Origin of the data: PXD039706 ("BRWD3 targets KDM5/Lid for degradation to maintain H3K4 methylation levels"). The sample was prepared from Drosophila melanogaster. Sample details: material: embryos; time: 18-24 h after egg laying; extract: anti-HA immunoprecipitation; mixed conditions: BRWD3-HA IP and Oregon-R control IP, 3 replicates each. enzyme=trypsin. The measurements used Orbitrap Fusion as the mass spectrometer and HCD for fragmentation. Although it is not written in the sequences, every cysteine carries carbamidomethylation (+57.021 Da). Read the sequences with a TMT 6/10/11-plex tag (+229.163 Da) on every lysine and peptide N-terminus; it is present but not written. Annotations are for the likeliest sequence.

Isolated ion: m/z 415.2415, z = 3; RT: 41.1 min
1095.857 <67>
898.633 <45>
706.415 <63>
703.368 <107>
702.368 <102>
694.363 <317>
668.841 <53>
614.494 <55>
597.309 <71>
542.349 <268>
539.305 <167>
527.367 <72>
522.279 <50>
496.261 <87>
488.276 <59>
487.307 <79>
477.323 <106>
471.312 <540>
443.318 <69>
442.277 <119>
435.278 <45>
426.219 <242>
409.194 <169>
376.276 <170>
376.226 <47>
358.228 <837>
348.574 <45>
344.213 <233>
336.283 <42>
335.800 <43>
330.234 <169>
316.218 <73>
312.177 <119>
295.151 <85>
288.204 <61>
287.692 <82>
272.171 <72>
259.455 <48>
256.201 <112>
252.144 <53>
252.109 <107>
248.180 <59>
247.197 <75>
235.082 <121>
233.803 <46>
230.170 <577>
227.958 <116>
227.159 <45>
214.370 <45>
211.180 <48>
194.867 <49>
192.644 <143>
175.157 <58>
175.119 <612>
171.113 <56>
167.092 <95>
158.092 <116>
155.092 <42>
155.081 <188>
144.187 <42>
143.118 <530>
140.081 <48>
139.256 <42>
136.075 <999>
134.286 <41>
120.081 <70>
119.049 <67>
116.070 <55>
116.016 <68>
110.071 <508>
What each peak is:
- y1 +R, 175.119
- y2 +H, 312.177
- y3 +N, 426.219
- y4 +I, 539.305
- y5 +Y, 702.368
- b1 +Q, 358.228
- b2 +L, 471.312
- b3 +A, 542.349
- y1-NH3, 158.092
- y2-NH3, 295.151
- y3-NH3, 409.194
- y4-NH3, 522.279
- a1, 330.234
- a2, 443.318
- int. NH, 252.109
- imm H, 110.071
- imm Y, 136.075
- whole tag, 230.170
Suggested sequence: QLAYINHR [very strong]
Mods: only the fixed ones
Theoretical neutral mass: 1242.7036 Da
Precursor error: -0.7 ppm
Bonds covered: 7 of 7
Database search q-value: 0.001
Protein's organism: Drosophila melanogaster
Neutral mass: 1242.703 Da